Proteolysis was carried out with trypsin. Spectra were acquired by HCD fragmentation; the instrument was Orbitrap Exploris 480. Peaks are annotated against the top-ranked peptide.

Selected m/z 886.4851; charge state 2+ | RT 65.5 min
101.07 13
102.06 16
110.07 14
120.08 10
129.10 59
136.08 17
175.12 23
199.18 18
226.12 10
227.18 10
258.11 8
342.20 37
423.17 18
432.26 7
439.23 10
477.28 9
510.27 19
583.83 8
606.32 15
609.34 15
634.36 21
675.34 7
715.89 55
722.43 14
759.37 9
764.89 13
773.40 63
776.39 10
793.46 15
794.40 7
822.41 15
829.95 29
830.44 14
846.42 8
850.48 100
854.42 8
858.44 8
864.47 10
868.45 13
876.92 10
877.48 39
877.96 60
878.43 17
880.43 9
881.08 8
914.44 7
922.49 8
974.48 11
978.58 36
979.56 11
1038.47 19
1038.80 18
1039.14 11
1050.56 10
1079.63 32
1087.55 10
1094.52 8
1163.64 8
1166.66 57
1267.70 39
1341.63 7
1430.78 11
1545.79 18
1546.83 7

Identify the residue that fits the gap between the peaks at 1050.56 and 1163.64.
Gap of 113.08 observed, consistent with residue mass 113.08 for leucine or isoleucine (L/I).

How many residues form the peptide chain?
Number of residues: 16.

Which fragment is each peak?
y8	850.48
y14++	773.40
y11	1166.66
y13++	715.89
y12	1267.70
prec-H2O++	877.48
b3	342.20
y9	978.58
y10	1079.63
y15++	829.95
y1	175.12
y12++	634.36
y4	510.27
a2	199.18
y14	1545.79
imm Y	136.08
y5	609.34
y7	793.46
b5	606.32
y6	722.43
y14-NH3++	764.89
y13	1430.78
b2	227.18
b10	1050.56
y3	439.23
b7-H2O	776.39
y11++	583.83
b11	1163.64
b8	922.49
b6-H2O	675.34
b7	794.40

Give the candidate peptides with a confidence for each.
{"LLDYTSTKGAIVAYTR": "secure"}

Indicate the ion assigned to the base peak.
The peak at m/z 850.48 belongs to y8, i.e. the last 8 residues (GAIVAYTR), charge 1+.

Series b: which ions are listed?
b2, b3, b5, b7, b8, b10 and b11.

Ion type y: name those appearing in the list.
y1, y3, y4, y5, y6, y7, y8, y9, y10, y11, y12, y13, y14 and y15.

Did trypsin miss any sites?
n = 1; after K8.